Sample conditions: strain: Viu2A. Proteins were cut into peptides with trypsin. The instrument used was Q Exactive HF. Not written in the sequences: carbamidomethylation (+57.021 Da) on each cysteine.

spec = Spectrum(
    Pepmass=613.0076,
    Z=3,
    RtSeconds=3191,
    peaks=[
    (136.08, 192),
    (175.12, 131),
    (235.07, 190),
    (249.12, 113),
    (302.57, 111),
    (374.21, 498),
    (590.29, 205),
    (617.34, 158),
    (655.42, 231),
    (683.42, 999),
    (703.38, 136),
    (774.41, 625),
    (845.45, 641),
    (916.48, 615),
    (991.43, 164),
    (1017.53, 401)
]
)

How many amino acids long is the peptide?
Number of residues: 18.

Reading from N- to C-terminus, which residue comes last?
Arginine, symbol R.

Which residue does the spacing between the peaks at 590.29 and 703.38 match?
Gap 113.09: leucine or isoleucine (L/I), residue mass 113.08.

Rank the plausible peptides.
GRVVATVHTAAALTDAQR (0.99)

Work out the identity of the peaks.
175.12 is y1 | 374.21 is y3 | 590.29 is y5 | 703.38 is y6 | 774.41 is y7 | 845.45 is y8 | 916.48 is y9 | 1017.53 is y10 | 683.42 is b7 | 655.42 is a7

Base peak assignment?
Ion: b7. m/z: 683.42. Corresponds to the first 7 residues (GRVVATV), charge 1+.

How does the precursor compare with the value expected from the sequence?
From the calculated m/z, 613.0061, an error of +2.4 ppm follows.